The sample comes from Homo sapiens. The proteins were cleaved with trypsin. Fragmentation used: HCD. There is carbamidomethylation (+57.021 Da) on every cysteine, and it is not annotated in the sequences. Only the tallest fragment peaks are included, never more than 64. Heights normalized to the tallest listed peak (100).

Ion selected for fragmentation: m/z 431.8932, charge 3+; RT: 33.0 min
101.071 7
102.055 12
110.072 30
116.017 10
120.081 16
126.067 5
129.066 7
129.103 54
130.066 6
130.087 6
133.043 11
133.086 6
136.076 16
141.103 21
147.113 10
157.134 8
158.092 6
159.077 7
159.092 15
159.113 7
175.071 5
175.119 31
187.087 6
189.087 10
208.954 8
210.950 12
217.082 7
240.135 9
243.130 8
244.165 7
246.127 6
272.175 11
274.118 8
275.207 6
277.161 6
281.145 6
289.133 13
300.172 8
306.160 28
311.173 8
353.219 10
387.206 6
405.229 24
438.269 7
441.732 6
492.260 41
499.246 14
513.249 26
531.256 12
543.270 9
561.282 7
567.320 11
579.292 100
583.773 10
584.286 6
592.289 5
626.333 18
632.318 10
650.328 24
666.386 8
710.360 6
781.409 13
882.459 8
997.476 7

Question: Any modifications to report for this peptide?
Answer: No modification to report.

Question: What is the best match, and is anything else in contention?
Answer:
#1 EKLCLASSVMR (very strong)

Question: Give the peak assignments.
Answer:
102.06  a1
133.04  immonium C(cam)
158.09  y1-17
159.08  int AS
175.07  int SS
175.12  y1
240.14  b2-18
281.15  y5-18(2+)
289.13  y2-17
306.16  y2
353.22  b3-18
387.21  int LCL
405.23  y3
492.26  y4
513.25  b4-18
531.26  b4
561.28  y5-18
579.29  y5
626.33  b5-18
632.32  y6-18
650.33  y6

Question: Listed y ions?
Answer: y1, y2, y3, y4, y5 and y6.